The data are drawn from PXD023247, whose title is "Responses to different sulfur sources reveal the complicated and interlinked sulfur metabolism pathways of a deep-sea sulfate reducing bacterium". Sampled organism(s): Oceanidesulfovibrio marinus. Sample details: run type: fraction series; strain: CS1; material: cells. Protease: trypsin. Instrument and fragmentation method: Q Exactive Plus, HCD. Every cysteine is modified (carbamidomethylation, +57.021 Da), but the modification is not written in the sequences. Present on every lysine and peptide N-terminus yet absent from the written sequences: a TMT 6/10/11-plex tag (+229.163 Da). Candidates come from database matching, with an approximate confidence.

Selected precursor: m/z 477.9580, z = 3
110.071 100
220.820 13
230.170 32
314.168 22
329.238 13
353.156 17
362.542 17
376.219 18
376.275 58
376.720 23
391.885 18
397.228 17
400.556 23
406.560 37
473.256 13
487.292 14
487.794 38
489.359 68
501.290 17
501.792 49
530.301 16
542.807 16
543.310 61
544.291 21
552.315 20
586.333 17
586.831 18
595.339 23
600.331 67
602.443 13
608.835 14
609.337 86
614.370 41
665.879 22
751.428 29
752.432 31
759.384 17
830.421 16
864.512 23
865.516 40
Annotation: y1 = 376.275, y2 = 489.359, y3 = 602.443, b3 = 473.256, b4 = 544.291, b6 = 759.384, b7 = 830.421, cleaved tag = 230.170
Ranked matches:
#1 GGEATNALLK - high
Modified residues: only the fixed ones
Intensity explained: 20%
Cleavages seen: 6 of 9
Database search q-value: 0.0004
Species: Oceanidesulfovibrio marinus
Order taken from the database: G1-E3, T5-N6